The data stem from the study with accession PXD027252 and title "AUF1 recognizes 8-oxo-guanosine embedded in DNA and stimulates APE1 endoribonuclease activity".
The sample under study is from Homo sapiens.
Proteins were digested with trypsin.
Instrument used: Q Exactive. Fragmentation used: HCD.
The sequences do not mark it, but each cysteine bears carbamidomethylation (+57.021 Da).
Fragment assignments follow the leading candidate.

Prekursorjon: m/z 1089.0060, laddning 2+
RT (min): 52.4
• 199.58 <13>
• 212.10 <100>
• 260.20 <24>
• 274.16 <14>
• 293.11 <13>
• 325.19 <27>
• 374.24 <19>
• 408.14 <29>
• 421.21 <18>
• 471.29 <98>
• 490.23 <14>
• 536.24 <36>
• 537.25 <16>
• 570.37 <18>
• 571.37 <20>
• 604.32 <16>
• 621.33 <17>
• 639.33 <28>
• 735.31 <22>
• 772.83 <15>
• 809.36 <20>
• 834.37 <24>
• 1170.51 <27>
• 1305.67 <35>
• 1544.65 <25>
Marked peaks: 260.20 y2; 274.16 b2-H2O; 325.19 int. PNI; 374.24 y3; 408.14 int. YED; 421.21 b3; 471.29 y4; 536.24 b4; 570.37 y5; 809.36 b6
ID: KYEDICPSTHNM[+15.9949]DVPNIK
ID confidence: fairly confident, 90%
Molecular formula: C92H145N25O32S2 | Calculated monoisotopic mass: 2175.9929 Da | Share of listed intensity explained: 44% | Observed mass: 2175.997 Da | Residues the ladder does not order: K1-E3, I5-C6, P7-D13, I17-K18